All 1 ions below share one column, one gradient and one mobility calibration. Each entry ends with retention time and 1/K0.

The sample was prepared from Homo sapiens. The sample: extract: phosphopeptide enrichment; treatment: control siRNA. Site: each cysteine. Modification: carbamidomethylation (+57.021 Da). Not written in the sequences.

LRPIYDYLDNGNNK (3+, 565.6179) RT 30.0 min; 1/K0 = 0.782